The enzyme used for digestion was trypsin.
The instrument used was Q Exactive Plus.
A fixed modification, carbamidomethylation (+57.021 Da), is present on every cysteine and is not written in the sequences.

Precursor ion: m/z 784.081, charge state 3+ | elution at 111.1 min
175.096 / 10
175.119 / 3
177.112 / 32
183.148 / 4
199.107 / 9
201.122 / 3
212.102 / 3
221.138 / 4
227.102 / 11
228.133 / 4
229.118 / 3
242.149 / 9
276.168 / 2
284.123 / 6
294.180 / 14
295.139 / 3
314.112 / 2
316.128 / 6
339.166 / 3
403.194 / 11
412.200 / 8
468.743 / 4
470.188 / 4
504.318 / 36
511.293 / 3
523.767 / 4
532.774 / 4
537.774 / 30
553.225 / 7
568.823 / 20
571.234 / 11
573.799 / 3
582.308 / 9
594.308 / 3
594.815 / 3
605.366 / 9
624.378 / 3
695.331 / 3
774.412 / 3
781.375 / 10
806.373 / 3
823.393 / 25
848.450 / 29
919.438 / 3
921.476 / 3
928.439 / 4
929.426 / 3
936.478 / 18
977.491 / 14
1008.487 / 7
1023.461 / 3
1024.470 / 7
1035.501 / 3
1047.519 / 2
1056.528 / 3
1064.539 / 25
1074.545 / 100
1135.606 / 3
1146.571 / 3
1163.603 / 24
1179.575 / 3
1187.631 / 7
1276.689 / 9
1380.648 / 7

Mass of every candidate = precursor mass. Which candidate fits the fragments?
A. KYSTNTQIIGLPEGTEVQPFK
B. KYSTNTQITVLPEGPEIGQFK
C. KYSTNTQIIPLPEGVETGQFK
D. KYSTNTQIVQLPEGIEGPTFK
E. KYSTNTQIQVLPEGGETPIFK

E, namely KYSTNTQIQVLPEGGETPIFK. Tally of matched b and y ions: 7 for A, 6 for B, 6 for C, 15 for D and 18 for E.

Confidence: very strong, 99%
Peak labels:
- 199.107: internal-TP
- 227.102: internal-PE
- 228.133: internal-QV
- 242.149: internal-QI
- 276.168: y_2-H2O
- 284.123: internal-PEG
- 294.180: y_2
- 339.166: b_6-H2O 2+
- 403.194: b_7-H2O 2+
- 412.200: b_7 2+
- 468.743: b_8 2+
- 470.188: internal-PEGGE
- 504.318: y_4
- 523.767: b_9-H2O 2+
- 532.774: b_9 2+
- 537.774: y_10 2+
- 571.234: internal-PEGGET
- 582.308: b_10 2+
- 605.366: y_5
- 695.331: b_6
- 806.373: b_7-NH3
- 823.393: b_7
- 848.450: y_8
- 936.478: b_8
- 977.491: y_9
- 1056.528: y_10-H2O
- 1064.539: b_9
- 1074.545: y_10
- 1135.606: a_10
- 1146.571: b_10-NH3
- 1163.603: b_10
- 1187.631: y_11
- 1276.689: b_11